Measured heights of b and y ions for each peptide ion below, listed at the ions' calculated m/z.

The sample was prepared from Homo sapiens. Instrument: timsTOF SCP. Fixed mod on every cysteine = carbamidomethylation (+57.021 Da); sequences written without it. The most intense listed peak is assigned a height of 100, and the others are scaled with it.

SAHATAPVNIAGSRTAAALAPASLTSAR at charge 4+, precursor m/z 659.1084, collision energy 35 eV
246.156 5 y2
296.135 31 b3
318.659 29 b7++
333.188 10 y3
367.172 34 b4
368.193 2 b8++
401.725 55 y8++
425.214 10 b9++
434.236 39 y4
437.243 4 y9++
468.220 40 b5
481.756 8 b10++
529.304 7 y11++
539.257 32 b6
545.786 7 b12++
547.320 34 y5
589.302 3 b13++
600.341 5 y13++
634.352 87 y6
636.310 5 b7
667.352 8 b14++
705.389 76 y7
717.876 10 b15++
735.378 7 b8
753.395 11 b16++
772.431 10 y16++
788.913 35 b17++
800.942 12 y17++
802.442 100 y8
824.432 28 b18++
836.460 25 y18++
849.421 14 b9
873.479 15 y9
880.974 26 b19++
893.003 5 y19++
916.492 18 b20++
950.024 7 y20++
962.505 5 b10
986.563 2 y10
999.558 6 y21++
1000.537 4 b22++
1033.542 3 b11
1083.603 5 y23++
1128.637 4 y12
1169.646 2 y25++
1177.596 4 b13
1194.635 5 b26++
1199.674 1 y13
1300.722 4 y14

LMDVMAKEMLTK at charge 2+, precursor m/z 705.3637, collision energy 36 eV
245.132 38 b2
248.160 43 y2
360.159 78 b3
361.245 53 y3
459.227 71 b4
492.285 100 y4
590.268 55 b5
621.328 73 y5
661.305 41 b6
749.423 77 y6
789.400 53 b7
820.460 30 y7
918.442 20 b8
951.500 62 y8
1049.483 33 b9
1050.569 39 y9
1165.596 38 y10

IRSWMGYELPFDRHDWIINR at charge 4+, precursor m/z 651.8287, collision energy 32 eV
270.192 18 b2
289.162 7 y2
357.224 15 b3
366.187 24 b6++
402.246 3 y3
447.718 6 b7++
477.251 26 y7++
512.239 27 b8++
515.330 20 y4
543.304 28 b4
555.302 16 y8++
612.815 21 y9++
674.344 19 b5
686.349 18 y10++
701.409 16 y5
731.366 35 b6
734.876 100 y11++
748.356 17 b12++
791.418 48 y12++
816.436 22 y6
855.939 16 y13++
894.429 15 b7
965.982 20 y15++
1023.472 31 b8
1136.556 8 b9

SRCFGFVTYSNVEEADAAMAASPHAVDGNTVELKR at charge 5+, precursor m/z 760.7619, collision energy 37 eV
244.140 24 b2
303.214 40 y2
378.168 100 b6++
404.171 5 b3
416.298 46 y3
427.703 41 b7++
430.253 47 y7++
478.226 70 b8++
545.341 61 y4
551.240 65 b4
559.758 46 b9++
601.330 30 y11++
603.274 32 b10++
608.261 36 b5
644.409 67 y5
660.296 40 b11++
669.860 63 y12++
709.830 34 b12++
718.386 90 y13++
745.457 31 y6
755.329 62 b6
761.902 42 y14++
774.351 37 b13++
797.421 54 y15++
832.939 61 y16++
854.398 73 b7
859.500 12 y7
874.391 23 b15++
898.460 45 y17++
916.521 27 y8
933.978 63 y18++
955.445 78 b8
969.497 23 y19++
1027.010 45 y20++
1031.548 30 y9
1062.529 21 y21++
1118.509 28 b9
1130.616 29 y10
1191.571 5 y23++
1201.654 10 y11
1205.541 5 b10
1319.584 10 b11
1435.765 5 y13

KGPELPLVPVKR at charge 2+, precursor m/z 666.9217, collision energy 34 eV
412.219 62 b4
499.335 100 y4
525.303 46 b5
808.540 68 y7
921.624 61 y8
1147.720 10 y10

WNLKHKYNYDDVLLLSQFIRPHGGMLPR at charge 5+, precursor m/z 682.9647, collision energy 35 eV
272.172 21 y2
301.130 42 b2
384.203 33 y7++
414.214 59 b3
485.767 45 b7++
510.780 43 y9++
516.296 23 y4
567.322 41 y10++
573.318 22 y5
630.339 27 y6
640.856 62 y11++
679.367 22 b5
681.833 49 b10++
704.885 100 y12++
739.347 44 b11++
748.401 94 y13++
767.398 17 y7
788.881 71 b12++
804.943 31 y14++
807.462 27 b6
845.423 22 b13++
861.485 36 y15++
864.451 28 y8
918.027 35 y16++

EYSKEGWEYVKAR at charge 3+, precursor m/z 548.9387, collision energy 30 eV
246.156 21 y2
293.113 21 b2
318.695 23 y5++
374.251 70 y3
380.145 15 b3
383.216 17 y6++
473.319 100 y4
476.256 24 y7++
504.767 31 y8++
505.217 20 b8++
508.240 27 b4
569.288 25 y9++
633.336 17 y10++
636.283 19 b10++
636.383 42 y5
637.283 7 b5
676.852 29 y11++
694.304 3 b6
700.330 13 b11++
758.383 11 y12++
765.425 22 y6
880.384 16 b7
951.505 17 y7
1008.526 25 y8
1009.426 13 b8
1137.569 37 y9
1352.696 13 y11

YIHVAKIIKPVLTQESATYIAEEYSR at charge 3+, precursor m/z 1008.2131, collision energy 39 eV
414.214 43 b3
425.214 44 y3
513.282 43 b4
533.842 48 b9++
582.369 82 b10++
584.319 48 b5
631.903 84 b11++
683.299 40 y5
688.445 100 b12++
712.414 8 b6
738.969 85 b13++
754.337 92 y6
773.855 31 y13++
825.498 32 b7
867.421 25 y7
867.519 71 b15++
911.035 68 b16++
938.582 75 b8
946.554 27 b17++
978.981 42 y17++
1030.484 31 y8
1066.677 40 b9
1235.191 37 b22++
1418.643 10 y12

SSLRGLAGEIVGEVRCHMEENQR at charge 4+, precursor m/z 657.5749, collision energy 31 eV
417.220 40 y3
436.235 69 b9++
444.257 30 b4
492.777 67 b10++
501.278 35 b5
570.822 69 b12++
614.362 9 b6
630.272 28 y9++
635.344 17 b13++
675.306 9 y5
685.399 66 b7
742.421 59 b8
744.328 26 y11++
772.838 100 y12++
806.346 20 y6
822.372 38 y13++
871.463 79 b9
878.914 49 y14++
911.473 37 b17++
943.405 63 y7
984.547 58 b10
1103.436 29 y8

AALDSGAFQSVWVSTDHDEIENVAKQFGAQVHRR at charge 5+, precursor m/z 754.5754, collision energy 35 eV
284.177 49 y4++
371.193 100 b4
458.225 30 b5
468.279 29 y3
549.799 41 y9++
586.283 36 b7
613.847 47 y10++
649.365 44 y11++
733.352 17 b8
755.921 30 y13++
820.442 32 y14++
823.465 41 y7
861.410 39 b9
876.984 32 y15++
941.506 66 y16++
970.533 56 y8
1047.510 17 b11

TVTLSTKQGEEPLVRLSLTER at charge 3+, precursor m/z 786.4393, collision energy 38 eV
302.171 100 b3
304.162 59 y2
405.209 45 y3
415.255 80 b4
437.759 25 y7++
502.287 17 b5
518.293 37 y4
592.362 92 y10++
603.335 62 b6
605.325 45 y5
656.883 86 y11++
718.409 72 y6
731.430 25 b7
742.404 64 b14++
749.915 68 y13++
813.944 58 y14++
859.488 34 b8
877.992 49 y15++
920.512 46 b17++
928.515 80 y16++
972.031 78 y17++
973.579 26 y8
1028.573 38 y18++

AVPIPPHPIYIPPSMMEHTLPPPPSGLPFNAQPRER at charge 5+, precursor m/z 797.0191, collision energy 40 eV
268.166 20 b3
509.265 35 y8++
543.311 53 b10++
557.791 68 y9++
614.333 38 y10++
642.844 62 y11++
685.374 35 y5
686.360 44 y12++
734.886 81 y13++
740.422 17 b14++
783.413 71 y14++
805.942 33 b15++
831.939 52 y15++
871.462 21 b16++
880.466 100 y16++
937.008 18 y17++
1114.575 68 y9
1305.684 46 b24++

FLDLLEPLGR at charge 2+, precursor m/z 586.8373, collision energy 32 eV
261.160 15 b2
376.187 74 b3
442.277 100 y4
489.271 21 b4
571.320 36 y5
602.355 20 b5
684.404 64 y6
731.397 11 b6
797.488 20 y7
912.515 51 y8
1025.599 33 y9

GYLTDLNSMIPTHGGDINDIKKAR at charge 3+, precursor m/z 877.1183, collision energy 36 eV
221.092 69 b2
334.176 42 b3
550.251 75 b5
615.430 46 y5
761.410 79 y14++
957.584 42 y8
984.010 85 y18++
995.450 12 b9
1098.066 100 y20++